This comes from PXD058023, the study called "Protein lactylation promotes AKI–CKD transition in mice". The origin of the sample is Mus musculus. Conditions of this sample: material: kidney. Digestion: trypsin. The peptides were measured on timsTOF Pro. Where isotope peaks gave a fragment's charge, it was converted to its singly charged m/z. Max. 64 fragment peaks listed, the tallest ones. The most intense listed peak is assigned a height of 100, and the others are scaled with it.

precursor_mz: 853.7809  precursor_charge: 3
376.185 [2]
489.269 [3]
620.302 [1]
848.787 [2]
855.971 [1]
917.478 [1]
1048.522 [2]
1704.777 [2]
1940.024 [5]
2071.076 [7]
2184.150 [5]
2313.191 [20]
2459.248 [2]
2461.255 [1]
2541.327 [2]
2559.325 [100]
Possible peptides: {"VFELMTNLHTK[hydroxyisobutyryl]LEGFHTQISK": 0.35}
Precursor neutral mass: 2558.321 Da
Peak identities:
376.185 [2] <b3+>
489.269 [3] <b4+>
620.302 [1] <b5+>
848.787 [2] <unassigned>
855.971 [1] <unassigned>
917.478 [1] <y8+>
1048.522 [2] <unassigned>
1704.777 [2] <unassigned>
1940.024 [5] <y16+>
2071.076 [7] <y17+>
2184.150 [5] <y18+>
2313.191 [20] <y19+>
2459.248 [2] <unassigned>
2461.255 [1] <unassigned>
2541.327 [2] <unassigned>
2559.325 [100] <prec+>